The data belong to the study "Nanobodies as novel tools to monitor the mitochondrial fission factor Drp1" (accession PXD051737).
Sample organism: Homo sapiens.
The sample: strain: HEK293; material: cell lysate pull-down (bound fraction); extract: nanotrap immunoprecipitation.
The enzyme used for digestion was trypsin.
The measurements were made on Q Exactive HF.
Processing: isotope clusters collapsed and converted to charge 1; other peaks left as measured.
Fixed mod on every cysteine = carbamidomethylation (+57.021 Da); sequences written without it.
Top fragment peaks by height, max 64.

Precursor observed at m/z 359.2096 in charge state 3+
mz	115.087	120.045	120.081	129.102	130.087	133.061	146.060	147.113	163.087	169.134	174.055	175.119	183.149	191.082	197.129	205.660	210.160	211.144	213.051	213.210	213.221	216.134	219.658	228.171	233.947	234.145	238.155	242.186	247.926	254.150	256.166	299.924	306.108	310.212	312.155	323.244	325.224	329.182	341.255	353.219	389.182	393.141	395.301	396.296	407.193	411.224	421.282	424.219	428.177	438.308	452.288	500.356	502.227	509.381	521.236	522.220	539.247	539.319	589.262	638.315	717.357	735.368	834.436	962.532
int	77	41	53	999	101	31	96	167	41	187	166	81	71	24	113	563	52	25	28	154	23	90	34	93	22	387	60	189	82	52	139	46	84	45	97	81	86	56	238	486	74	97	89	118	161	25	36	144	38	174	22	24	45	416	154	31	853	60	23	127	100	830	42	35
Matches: {"IKVPVDW[Trp->Kynurenin]SK": "90%"}
PTMs: oxidation to kynurenine on W7
Elemental formula: C50H82N12O14
Calculated monoisotopic mass: 1074.6073 Da
Matched intensity: 64%
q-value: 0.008
Source protein: Plastin-3 (PLS3, P13797)
Protein positions: 436-444
Species: Homo sapiens
Order not shown by the fragments: none
Peak identities:
- 147.11: y1
- 234.15: y2
- 424.22: y3
- 539.25: y4
- 638.32: y5
- 735.37: y6
- 834.44: y7
- 962.53: y8
- 242.19: b2
- 341.26: b3
- 438.31: b4
- 219.66: b4²⁺
- 129.10: y1-H2O
- 130.09: y1-NH3
- 216.13: y2-H2O
- 407.19: y3-NH3
- 521.24: y4-H2O
- 522.22: y4-NH3
- 717.36: y6-H2O
- 323.24: b3-H2O
- 421.28: b4-NH3
- 211.14: b4-NH3²⁺
- 169.13: internal-VP-CO
- 197.13: internal-VP
- 228.17: internal-KV
- 306.11: internal-DW[Trp->Kynurenin]
- 312.16: internal-PVD
- 325.22: internal-KVP
- 393.14: internal-DW[Trp->Kynurenin]S
- 411.22: internal-VPVD
- 502.23: internal-PVDW[Trp->Kynurenin]
- 589.26: internal-PVDW[Trp->Kynurenin]S